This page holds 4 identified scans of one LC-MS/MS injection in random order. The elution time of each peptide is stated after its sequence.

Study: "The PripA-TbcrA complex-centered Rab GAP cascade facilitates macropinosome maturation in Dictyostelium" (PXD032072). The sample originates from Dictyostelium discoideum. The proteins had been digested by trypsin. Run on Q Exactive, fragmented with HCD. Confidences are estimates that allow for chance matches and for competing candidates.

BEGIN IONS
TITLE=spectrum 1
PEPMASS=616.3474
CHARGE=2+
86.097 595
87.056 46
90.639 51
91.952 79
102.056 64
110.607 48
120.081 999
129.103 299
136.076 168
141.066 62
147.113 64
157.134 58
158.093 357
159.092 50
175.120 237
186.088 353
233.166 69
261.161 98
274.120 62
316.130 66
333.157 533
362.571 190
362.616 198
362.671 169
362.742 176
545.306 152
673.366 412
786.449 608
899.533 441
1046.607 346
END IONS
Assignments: y1 = 175.120; y4 = 545.306; y5 = 673.366; y6 = 786.449; y7 = 899.533; y8 = 1046.607; b2 = 186.088; b3 = 333.157; b3-NH3 = 316.130; a1 = 87.056; a2 = 158.093; int FL-CO = 233.166; int FL = 261.161; immonium L/I = 86.097; immonium E = 102.056; immonium F = 120.081
Possible peptides:
* NAFLLQEIQR 99%
Retention time: 48.6 min

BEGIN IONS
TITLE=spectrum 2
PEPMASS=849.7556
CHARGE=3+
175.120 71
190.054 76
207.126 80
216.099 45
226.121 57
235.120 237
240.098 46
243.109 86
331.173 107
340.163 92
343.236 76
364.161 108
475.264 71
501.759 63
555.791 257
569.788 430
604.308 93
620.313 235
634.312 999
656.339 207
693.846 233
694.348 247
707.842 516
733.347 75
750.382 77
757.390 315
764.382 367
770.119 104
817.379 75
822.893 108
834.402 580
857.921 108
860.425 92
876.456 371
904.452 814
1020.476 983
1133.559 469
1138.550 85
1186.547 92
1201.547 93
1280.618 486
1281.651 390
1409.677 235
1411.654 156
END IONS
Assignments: y1 = 175.120; y4 = 475.264; y5 = 604.308; y6 = 733.347; y7 = 834.402; y8 = 1020.476; y9 = 1133.559; y10 = 1280.618; y11 = 1409.677; b3 = 331.173; b6 = 656.339; b7 = 757.390; b8 = 904.452; b10 = 1138.550; b10++ = 569.788; b11++ = 634.312; b12++ = 707.842; b13++ = 764.382; y7-NH3 = 817.379; a8 = 876.456; int PH-CO = 207.126; int PH = 235.120; int PHE = 364.161
Possible peptides:
* SSRPVETFPHEFLWTEEVNSR 99%
Retention time: 49.4 min

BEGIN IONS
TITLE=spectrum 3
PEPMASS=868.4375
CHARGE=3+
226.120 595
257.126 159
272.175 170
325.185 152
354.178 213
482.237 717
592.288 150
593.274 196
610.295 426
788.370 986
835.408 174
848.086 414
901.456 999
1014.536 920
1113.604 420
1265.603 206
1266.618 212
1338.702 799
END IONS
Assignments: y2 = 272.175; y7 = 788.370; y8 = 901.456; y9 = 1014.536; y10 = 1113.604; y12 = 1338.702; b2 = 226.120; b3 = 354.178; b4 = 482.237; b5 = 610.295; b7 = 835.408; b11 = 1265.603; b5-H2O = 592.288; b5-NH3 = 593.274; int QQ = 257.126; int PQV = 325.185
Possible peptides:
* QPQQQPQQQSSPQVIISNNNSPR 95%
Retention time: 33.1 min

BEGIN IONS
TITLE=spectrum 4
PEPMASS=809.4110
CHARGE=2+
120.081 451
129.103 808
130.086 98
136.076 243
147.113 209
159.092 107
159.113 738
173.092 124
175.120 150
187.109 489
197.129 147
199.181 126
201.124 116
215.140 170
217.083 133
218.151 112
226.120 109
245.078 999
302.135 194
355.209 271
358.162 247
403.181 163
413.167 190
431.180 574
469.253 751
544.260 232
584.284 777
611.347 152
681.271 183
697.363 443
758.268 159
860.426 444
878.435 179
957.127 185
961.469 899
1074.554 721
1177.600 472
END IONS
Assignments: y1 = 147.113; y2 = 218.151; y3 = 355.209; y4 = 469.253; y5 = 584.284; y6 = 697.363; y7 = 860.426; y8 = 961.469; y9 = 1074.554; b2 = 187.109; b3 = 302.135; b4 = 431.180; b5 = 544.260; y1-H2O = 129.103; y1-NH3 = 130.086; y2-NH3 = 201.124; b4-H2O = 413.167; a2 = 159.113; a4 = 403.181; int LT-H2O = 197.129; int LT = 215.140; int DE-CO = 217.083; int DE = 245.078; int DEL = 358.162; immonium Y = 136.076
Possible peptides:
* SVDELLTYIN(+0.98)NHAK 90%
* SVDELLTYINN(+0.98)HAK 5%
The doubt is over which residue is modified.
Retention time: 50.6 min